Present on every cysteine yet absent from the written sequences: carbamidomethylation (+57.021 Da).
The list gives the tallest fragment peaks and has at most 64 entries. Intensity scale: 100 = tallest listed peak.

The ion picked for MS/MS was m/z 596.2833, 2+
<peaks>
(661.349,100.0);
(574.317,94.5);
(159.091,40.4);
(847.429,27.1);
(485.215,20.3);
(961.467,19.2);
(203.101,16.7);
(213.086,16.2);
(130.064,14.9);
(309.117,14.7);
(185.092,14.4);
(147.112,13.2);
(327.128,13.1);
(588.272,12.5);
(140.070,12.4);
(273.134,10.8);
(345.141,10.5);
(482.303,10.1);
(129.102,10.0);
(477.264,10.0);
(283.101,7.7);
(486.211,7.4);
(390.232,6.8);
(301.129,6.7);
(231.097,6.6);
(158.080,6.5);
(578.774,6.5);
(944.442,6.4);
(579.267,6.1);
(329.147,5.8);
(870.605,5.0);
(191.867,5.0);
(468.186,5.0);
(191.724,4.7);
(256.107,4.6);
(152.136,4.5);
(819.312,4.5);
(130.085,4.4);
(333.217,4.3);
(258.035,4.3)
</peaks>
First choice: ETNWSPSGSVK [99%]
Modified residues: none; Elemental formula: C51H78N14O19; Share of listed intensity explained: 76%; Bond coverage: 7 of 10; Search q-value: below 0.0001; Species: Caenorhabditis elegans
Ions assigned: 661.349 -> y7+, 574.317 -> y6+, 159.091 -> imm(W), 847.429 -> y8+, 485.215 -> int NWSP, 961.467 -> y9+, 203.101 -> a2+, 213.086 -> b2-H2O+, 185.092 -> int SP, 147.112 -> y1+, 327.128 -> b3-H2O+, 273.134 -> int NW-CO, 345.141 -> b3+, 129.102 -> y1-H2O+, 477.264 -> y5+, 390.232 -> y4+, 301.129 -> int NW, 231.097 -> b2+, 944.442 -> y9-NH3+, 329.147 -> int SPSG, 130.085 -> y1-NH3+

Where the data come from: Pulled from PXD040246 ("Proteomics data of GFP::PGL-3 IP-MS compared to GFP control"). Organism: Caenorhabditis elegans. Sample details: material: embryos; treatment: heat stress (26 °C); extract: GFP-Trap immunoprecipitation. Digestion: trypsin. The fragmentation method was HCD, and the measurements were made on Orbitrap Exploris 480.